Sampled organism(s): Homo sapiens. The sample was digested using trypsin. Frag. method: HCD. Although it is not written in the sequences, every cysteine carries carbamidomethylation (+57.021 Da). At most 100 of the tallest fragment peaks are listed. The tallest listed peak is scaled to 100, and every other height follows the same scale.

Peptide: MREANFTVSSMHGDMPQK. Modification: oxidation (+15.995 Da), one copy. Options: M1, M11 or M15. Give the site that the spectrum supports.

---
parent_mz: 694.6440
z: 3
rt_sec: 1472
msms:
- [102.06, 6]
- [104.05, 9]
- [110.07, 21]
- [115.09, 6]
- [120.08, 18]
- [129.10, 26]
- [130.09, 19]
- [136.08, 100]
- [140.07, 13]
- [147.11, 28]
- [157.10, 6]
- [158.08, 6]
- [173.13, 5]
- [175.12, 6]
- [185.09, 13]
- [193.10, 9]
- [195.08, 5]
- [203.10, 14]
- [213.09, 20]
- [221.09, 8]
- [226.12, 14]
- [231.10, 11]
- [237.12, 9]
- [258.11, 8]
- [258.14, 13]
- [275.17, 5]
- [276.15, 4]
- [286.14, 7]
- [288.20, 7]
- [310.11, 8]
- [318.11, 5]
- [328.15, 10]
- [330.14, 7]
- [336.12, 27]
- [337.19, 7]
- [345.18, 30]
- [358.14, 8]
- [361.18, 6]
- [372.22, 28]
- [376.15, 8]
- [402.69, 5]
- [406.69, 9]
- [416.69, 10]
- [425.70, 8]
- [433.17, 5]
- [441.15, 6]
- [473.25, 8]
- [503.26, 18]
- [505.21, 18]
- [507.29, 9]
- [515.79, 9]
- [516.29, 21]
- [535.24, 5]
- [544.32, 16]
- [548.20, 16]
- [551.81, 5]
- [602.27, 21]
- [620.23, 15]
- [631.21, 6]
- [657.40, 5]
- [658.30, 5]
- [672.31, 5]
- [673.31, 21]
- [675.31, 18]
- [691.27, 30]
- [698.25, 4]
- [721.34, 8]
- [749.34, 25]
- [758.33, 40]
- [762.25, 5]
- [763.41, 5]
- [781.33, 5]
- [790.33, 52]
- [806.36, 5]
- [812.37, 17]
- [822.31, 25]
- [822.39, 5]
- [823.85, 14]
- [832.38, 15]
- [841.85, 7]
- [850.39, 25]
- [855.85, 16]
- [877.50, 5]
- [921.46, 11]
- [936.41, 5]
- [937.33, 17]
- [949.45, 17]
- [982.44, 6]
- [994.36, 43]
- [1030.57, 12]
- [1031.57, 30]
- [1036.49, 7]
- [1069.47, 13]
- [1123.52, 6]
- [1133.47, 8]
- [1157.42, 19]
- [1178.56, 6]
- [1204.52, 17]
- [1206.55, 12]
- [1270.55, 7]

The modified residue is M11: MREANFTVSSM[+15.9949]HGDMPQK. M11, not M15, is consistent with y4 at 503.26, y6 at 675.31 and b14(2+) at 790.33. Agreement with b5 at 602.27, b6 at 749.34 and b7 at 850.39 is found for M11 but not for M1.

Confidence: 0.99
Annotated peaks: b14(2+) (790.33); y3 (372.22); y1 (147.11); y1-H2O (129.10); b6 (749.34); b7 (850.39); H immonium (110.07); b5 (602.27); prec-CH4SO(3+) (673.31); y1-NH3 (130.09); y6 (675.31); y4 (503.26); F immonium (120.08); b8 (949.45); y7 (812.37); b15(2+) (855.85); b7-H2O (832.38); y2-NH3 (258.14); y10-CH4SO (1069.47); b11-CH4SO (1206.55); a8 (921.46); b7-H2O(2+) (416.69); y7(2+) (406.69); M immonium (104.05); a6 (721.34); y10 (1133.47); internal HGD (310.11); b7(2+) (425.70); b9 (1036.49); b11 (1270.55); b10 (1123.52); E immonium (102.06); y9-CH4SO (982.44); internal HGDM (441.15); a7 (822.39); b14-H2O(2+) (781.33); y2 (275.17)